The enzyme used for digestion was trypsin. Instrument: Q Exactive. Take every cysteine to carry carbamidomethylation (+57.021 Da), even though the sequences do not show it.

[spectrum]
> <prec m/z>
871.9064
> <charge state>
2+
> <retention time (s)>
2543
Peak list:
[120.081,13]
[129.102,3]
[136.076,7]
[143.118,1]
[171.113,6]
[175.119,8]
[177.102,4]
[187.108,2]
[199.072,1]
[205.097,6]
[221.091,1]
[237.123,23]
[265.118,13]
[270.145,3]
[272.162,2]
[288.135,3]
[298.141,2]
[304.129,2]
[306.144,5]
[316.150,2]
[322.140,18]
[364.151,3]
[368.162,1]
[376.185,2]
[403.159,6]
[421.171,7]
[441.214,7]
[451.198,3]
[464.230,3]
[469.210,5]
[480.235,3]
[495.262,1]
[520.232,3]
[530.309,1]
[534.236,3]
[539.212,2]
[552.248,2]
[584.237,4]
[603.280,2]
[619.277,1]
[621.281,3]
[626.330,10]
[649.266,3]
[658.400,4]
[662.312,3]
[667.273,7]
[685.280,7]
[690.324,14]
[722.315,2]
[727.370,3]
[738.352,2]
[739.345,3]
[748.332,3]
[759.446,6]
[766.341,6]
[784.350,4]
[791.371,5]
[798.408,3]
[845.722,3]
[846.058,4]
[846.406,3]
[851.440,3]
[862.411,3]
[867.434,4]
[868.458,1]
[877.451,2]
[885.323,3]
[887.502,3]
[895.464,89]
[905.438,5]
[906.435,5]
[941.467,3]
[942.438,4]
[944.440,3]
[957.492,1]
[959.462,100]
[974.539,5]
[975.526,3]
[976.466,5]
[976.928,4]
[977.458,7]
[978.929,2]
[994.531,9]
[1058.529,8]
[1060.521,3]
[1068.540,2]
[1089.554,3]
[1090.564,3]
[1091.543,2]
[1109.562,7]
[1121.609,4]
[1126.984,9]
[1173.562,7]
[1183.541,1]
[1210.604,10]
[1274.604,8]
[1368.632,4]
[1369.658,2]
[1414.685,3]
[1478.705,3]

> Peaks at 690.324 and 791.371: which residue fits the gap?
It works out to 101.047, which fits threonine (T) (residue mass 101.048).

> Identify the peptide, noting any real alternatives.
TYGFTDVPATPEAM[Oxidation]AR
ID confidence: 99%

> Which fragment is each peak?
175.119 (y1 +R); 464.230 (y4 +AM[Oxidation]A); 690.324 (y6 +PE); 791.371 (y7 +T); 862.411 (y8 +A); 959.462 (y9 +P); 480.235 (y9++); 1058.529 (y10 +V); 1173.562 (y11 +D); 1274.604 (y12 +T); 1478.705 (y14 +GF); 265.118 (b2 +TY); 322.140 (b3 +G); 469.210 (b4 +F); 685.280 (b6 +TD); 784.350 (b7 +V); 626.330 (y6-CH4SO); 727.370 (y7-CH4SO); 798.408 (y8-CH4SO); 895.464 (y9-CH4SO); 942.438 (y9-NH3); 994.531 (y10-CH4SO); 1109.562 (y11-CH4SO); 1210.604 (y12-CH4SO); 304.129 (b3-H2O); 451.198 (b4-H2O); 552.248 (b5-H2O); 667.273 (b6-H2O); 766.341 (b7-H2O); 237.123 (a2); 441.214 (a4); 177.102 (GF-CO internal); 205.097 (GF internal); 221.091 (YG internal); 270.145 (PAT internal); 288.135 (GFT-H2O internal); 298.141 (PEA internal); 306.144 (GFT internal); 316.150 (TDV internal); 364.151 (FTD internal); 368.162 (YGF internal); 421.171 (GFTD internal); 120.081 (imm F); 136.076 (imm Y)

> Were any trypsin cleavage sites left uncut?
None present.

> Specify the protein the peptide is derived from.
Acetyltransferase (FRAAL4370, Q0RHL4), residues 41 to 56.

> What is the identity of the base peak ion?
That peak, m/z 959.462, is y9: the last 9 residues (PATPEAMAR), charge 1+.

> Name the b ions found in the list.
b2, b3, b4, b6 and b7.